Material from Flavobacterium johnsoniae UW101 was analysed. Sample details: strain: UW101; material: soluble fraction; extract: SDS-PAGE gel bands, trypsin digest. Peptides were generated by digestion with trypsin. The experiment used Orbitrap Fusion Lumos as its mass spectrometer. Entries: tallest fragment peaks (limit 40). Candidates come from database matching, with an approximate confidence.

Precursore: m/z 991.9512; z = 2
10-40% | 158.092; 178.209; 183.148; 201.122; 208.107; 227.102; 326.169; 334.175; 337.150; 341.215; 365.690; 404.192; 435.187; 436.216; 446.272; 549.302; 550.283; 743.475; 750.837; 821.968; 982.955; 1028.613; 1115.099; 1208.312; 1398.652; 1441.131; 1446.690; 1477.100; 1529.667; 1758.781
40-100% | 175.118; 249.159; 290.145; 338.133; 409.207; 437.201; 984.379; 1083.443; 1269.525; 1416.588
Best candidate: QPEVLFWVGC[Carbamidomethyl]AGSFDDR (0.90)
Monoisotopic mass: 1981.8992 Da | Precursor error: -5.7 ppm | Protein's organism: Flavobacterium johnsoniae | Precursor neutral mass: 1981.888 Da | Order not fixed by the main ion series: Q1-V4, G9-D15
Peak assignments: y1-17 = 158.092, y1 = 175.118, b2-18 = 208.107, int(PE) = 227.102, y2 = 290.145, int(PEV) = 326.169, b3-18 = 337.150, b3-17 = 338.133, b4-18 = 436.216, b4-17 = 437.201, b5-18 = 549.302, b5-17 = 550.283, p-18^2 = 982.955, y9 = 984.379, y10 = 1083.443, y11 = 1269.525, y12 = 1416.588, y13 = 1529.667